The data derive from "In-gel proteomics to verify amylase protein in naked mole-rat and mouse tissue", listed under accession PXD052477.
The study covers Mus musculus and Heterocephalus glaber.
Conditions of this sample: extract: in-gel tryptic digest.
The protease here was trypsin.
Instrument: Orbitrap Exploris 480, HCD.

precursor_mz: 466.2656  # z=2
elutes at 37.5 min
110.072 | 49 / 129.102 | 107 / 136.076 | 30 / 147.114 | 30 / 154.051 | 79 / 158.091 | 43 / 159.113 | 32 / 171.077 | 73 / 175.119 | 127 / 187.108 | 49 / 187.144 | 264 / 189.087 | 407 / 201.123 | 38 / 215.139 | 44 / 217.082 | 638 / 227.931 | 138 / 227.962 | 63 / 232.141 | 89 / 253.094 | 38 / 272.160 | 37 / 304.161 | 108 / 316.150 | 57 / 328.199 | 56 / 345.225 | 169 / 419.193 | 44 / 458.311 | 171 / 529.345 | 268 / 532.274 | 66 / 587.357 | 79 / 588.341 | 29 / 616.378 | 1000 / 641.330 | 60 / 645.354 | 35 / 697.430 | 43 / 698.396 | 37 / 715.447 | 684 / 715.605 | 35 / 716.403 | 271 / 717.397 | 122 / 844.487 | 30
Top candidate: SEVSALLGR
Match confidence: confident
Modifications: none; Monoisotopic mass: 930.5134 Da; Precursor error: +3.4 ppm; Matched intensity: 68%; Cleavages seen: 8 of 8; Order taken from the database: none
Fragment ions:
616.378	y6
715.447	y7
217.082	b2
189.087	a2
529.345	y5
458.311	y4
345.225	y3
175.119	y1
232.141	y2
316.150	b3
328.199	y3-NH3
187.108	int(VS)
158.091	y1-NH3
697.430	y7-H2O
272.160	int(SAL)
159.113	int(VS-CO)
844.487	y8